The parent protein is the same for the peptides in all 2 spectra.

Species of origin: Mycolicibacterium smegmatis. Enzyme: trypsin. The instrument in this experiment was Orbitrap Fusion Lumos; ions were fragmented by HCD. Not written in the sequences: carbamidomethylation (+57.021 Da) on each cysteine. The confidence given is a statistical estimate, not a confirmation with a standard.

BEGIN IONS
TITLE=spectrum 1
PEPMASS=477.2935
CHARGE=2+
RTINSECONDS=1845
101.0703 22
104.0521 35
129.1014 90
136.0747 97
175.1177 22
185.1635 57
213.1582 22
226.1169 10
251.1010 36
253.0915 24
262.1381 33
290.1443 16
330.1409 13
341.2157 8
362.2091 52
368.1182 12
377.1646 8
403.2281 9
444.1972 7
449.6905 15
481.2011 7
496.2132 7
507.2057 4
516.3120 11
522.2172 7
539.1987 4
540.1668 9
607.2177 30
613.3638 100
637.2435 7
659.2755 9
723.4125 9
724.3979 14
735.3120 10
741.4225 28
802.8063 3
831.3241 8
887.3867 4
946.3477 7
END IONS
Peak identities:
  175.12 y1
  290.14 y2
  403.23 y3
  516.31 y4
  613.36 y5
  741.42 y6
  213.16 b2
  341.22 b3
  723.41 y6-H2O
  724.40 y6-NH3
  362.21 y6-H2O^2+
  185.16 a2
  226.12 internal QP
  101.07 imm. Q
What it could be:
* VIQPLIDR (almost certain)

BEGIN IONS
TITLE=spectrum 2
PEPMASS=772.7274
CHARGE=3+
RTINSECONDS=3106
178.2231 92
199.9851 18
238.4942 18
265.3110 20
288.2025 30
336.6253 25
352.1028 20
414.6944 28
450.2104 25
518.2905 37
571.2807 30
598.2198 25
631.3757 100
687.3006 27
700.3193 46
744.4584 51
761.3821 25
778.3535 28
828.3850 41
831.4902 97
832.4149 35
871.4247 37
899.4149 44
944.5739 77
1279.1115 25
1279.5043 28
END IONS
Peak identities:
  288.20 y2
  518.29 y4
  631.38 y5
  744.46 y6
  831.49 y7
  944.57 y8
  571.28 b5
  700.32 b6
  828.39 b7
  414.69 b7^2+
  899.41 b8
  450.21 b8^2+
  871.42 a8
What it could be:
* ERGEVEQAQDTELSILTEIR (almost certain)

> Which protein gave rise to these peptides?
Large-conductance mechanosensitive channel (mscL, I7G7T0).

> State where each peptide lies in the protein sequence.
VIQPLIDR (38-45), ERGEVEQAQDTELSILTEIR (101-120).

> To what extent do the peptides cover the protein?
The peptides cover 28 of the 156 residues, i.e. 18%.